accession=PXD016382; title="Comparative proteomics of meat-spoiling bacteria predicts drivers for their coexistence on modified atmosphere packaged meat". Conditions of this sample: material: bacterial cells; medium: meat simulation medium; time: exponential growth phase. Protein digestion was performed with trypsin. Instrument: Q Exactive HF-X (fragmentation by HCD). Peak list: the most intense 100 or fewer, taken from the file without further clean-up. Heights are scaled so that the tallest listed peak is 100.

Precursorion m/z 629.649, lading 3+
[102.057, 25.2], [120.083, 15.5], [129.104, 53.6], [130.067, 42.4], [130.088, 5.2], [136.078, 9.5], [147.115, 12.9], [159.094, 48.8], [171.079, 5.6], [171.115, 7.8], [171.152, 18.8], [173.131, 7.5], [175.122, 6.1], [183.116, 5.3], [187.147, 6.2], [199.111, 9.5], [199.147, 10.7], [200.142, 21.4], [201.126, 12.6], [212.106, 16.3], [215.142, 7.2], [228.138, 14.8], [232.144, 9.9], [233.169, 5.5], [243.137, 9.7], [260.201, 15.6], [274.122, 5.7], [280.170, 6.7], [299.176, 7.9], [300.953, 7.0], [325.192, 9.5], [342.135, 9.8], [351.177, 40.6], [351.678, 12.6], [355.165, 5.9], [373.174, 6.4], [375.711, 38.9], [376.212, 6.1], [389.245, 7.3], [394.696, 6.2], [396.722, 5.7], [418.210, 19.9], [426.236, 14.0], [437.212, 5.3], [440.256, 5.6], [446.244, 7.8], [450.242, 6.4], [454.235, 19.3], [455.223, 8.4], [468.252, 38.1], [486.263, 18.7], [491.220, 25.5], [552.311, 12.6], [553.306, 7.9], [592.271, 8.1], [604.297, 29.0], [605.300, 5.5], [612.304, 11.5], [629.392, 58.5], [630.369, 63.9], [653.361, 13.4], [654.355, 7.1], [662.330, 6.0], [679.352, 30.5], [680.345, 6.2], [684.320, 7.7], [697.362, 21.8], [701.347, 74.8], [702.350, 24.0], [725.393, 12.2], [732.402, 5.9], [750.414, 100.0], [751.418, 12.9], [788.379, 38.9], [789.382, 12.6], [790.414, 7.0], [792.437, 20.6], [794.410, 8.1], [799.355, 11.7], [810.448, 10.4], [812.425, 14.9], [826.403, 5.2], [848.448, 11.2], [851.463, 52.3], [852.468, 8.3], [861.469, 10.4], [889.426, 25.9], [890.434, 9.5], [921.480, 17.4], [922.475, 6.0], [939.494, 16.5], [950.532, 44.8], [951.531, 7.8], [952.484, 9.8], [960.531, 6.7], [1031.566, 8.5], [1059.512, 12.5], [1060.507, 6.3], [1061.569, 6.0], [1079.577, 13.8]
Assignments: y1 = 175.122, y2 = 232.144, y4 = 418.210, y5 = 604.297, y6 = 701.347, y6++ = 351.177, y7 = 788.379, y7++ = 394.696, y8 = 889.426, b6 = 612.304, b7 = 725.393, b8 = 812.425, y6-NH3 = 684.320, b8-H2O = 794.410, internal-PDE = 342.135, internal-PDEI = 455.223, imm E = 102.057, imm W = 159.094, y6++ isotope = 351.678, y5 isotope = 605.300, y6 isotope = 702.350, y7 isotope = 789.382, y8 isotope = 890.434
Interpretation: AAKPDEISWTSPWGEGR
Match probability: 0.99
PTMs: none
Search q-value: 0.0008
Measured neutral mass: 1885.925 Da
Residues the ladder does not order: A1-E6, G14-E15